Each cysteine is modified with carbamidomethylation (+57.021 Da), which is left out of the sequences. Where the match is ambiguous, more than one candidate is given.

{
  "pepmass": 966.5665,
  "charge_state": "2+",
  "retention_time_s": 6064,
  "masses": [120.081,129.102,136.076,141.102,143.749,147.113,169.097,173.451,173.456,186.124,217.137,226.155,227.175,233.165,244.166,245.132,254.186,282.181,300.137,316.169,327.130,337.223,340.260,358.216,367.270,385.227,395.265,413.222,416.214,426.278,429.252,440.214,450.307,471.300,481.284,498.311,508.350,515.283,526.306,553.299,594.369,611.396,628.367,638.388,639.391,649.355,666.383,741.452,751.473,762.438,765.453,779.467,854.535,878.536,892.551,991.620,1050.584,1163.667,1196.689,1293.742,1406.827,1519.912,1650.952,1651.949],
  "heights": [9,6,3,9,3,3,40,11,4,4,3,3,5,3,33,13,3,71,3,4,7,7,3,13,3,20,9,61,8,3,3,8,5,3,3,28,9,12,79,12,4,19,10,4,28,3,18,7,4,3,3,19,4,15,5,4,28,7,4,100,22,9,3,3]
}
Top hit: PALMLLPNDLLLLVGDPK (very strong)
Modified residues: none; Calculated mass: 1931.1166 Da; Cleavages seen: 13 of 17; Protein match: RCK C-terminal domain-containing protein (SMUL_1690, A0AA86ALR8); Location: 187-204; Species: Sulfurospirillum multivorans; Residues whose order the peaks leave open: P1-A2, N8-L10, G15-D16
Marked peaks: 129.10 is y(1)-H2O | 141.10 is a(2) | 147.11 is y(1) | 169.10 is b(2) | 217.14 is internal-LM-CO | 226.16 is y(2)-H2O | 227.18 is internal-LL | 244.17 is y(2) | 245.13 is internal-LM | 254.19 is a(3) | 282.18 is b(3) | 316.17 is internal-ALM | 327.13 is internal-PND | 340.26 is internal-LLL | 358.22 is internal-LML | 385.23 is a(4) | 413.22 is b(4) | 416.21 is y(4) | 429.25 is internal-ALML | 440.21 is internal-LPND | 471.30 is internal-LMLL | 498.31 is a(5) | 515.28 is y(5) | 526.31 is b(5) | 553.30 is internal-PNDLL | 611.40 is a(6) | 628.37 is y(6) | 639.39 is b(6) | 666.38 is internal-PNDLLL | 741.45 is y(7) | 854.54 is y(8) | 1196.69 is y(11) | 1293.74 is y(12) | 1406.83 is y(13) | 1519.91 is y(14) | 1650.95 is y(15) | 1651.95 is y(15) 13C

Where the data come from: Species in the dataset: Sulfurospirillum multivorans and Sulfurospirillum cavolei NBRC 109482. Conditions of this sample: material: cells; extract: crude extract, short SDS gel cleanup. The enzyme used for digestion was trypsin. Fragmentation was carried out by HCD, with Orbitrap Fusion as the instrument.